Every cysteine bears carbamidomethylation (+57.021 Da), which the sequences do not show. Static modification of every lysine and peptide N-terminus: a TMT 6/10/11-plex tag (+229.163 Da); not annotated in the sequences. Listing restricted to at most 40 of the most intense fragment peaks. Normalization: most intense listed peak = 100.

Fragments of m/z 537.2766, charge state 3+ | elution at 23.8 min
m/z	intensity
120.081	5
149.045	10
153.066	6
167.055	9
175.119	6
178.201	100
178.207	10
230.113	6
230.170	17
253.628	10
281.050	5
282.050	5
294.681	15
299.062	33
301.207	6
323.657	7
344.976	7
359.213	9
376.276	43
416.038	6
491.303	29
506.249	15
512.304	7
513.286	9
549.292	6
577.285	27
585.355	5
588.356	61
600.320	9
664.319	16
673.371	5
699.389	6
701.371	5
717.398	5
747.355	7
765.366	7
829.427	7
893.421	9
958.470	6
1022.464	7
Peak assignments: 588.356: y3, 376.276: y1, 491.303: y2, 577.285: b3, 230.170: whole tag, 664.319: b4, 506.249: b2, 294.681: y3(2+), 893.421: b6, 513.286: b3-CH4SO, 359.213: b1, 600.320: b4-CH4SO, 747.355: b5-H2O, 765.366: b5, 1022.464: b7, 829.427: b6-CH4SO, 549.292: a3, 699.389: y4-H2O, 958.470: b7-CH4SO, 230.113: internal TQ, 701.371: b5-CH4SO, 717.398: y4
Best candidate: EM(+15.99)ASTQEPDK (confident, 99%)
Mass error: +0.6 ppm
Explained intensity: 57%
Backbone bonds with an ion: 9 of 9
Residues whose order the peaks leave open: none

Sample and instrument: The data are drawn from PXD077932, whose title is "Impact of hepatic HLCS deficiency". Source species: Mus musculus. Recorded for this sample: run type: fraction series; material: liver; genotype: Hlcs floxed; time: 24 h fasted; tmt mix: eGFP-injected control and iCre-injected Hlcs liver knockout; fraction: 4. The proteins had been digested by trypsin. Precursors were fragmented using HCD; instrument: Orbitrap Fusion Lumos.